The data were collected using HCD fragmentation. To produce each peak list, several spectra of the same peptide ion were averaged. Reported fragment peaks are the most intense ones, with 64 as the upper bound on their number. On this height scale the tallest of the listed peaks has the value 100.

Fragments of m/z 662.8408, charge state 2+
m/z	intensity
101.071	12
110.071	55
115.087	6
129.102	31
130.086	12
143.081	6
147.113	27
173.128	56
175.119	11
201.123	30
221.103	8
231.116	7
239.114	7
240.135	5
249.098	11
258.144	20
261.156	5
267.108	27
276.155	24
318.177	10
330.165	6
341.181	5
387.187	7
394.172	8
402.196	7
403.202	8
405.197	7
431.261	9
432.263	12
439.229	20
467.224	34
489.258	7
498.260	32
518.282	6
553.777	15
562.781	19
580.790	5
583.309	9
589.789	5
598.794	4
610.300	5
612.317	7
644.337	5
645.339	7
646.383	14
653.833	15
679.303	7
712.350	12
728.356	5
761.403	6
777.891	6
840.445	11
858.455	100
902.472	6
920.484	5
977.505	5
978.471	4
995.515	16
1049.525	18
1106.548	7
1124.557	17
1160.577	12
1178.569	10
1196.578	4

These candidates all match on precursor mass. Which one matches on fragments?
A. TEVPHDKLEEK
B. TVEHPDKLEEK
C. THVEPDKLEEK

Option: B; peptide: TVEHPDKLEEK. Tally of matched b and y ions: 15 for A, 19 for B and 15 for C.

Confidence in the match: 0.99
Peak assignments: 147.113 (y1 +K), 276.155 (y2 +E), 405.197 (y3 +E), 518.282 (y4 +L), 761.403 (y6 +DK), 858.455 (y7 +P), 995.515 (y8 +H), 498.260 (y8^2+), 1124.557 (y9 +E), 562.781 (y9^2+), 612.317 (y10^2+ +V), 201.123 (b2 +TV), 330.165 (b3 +E), 467.224 (b4 +H), 679.303 (b6 +PD), 920.484 (b8 +KL), 1049.525 (b9 +E), 1178.569 (b10 +E), 589.789 (b10^2+), 129.102 (y1-18), 130.086 (y1-17), 258.144 (y2-18), 387.187 (y3-18), 840.445 (y7-18), 977.505 (y8-18), 489.258 (y8-18^2+), 1106.548 (y9-18), 553.777 (y9-18^2+), 902.472 (b8-18), 173.128 (a2), 439.229 (a4), 653.833 (parent-18^2+), 239.114 (int(EH-28)), 249.098 (int(EH-18)), 267.108 (int(EH)), 341.181 (int(PDK)), 583.309 (int(PDKLE)), 712.350 (int(PDKLEE)), 110.071 (H immonium)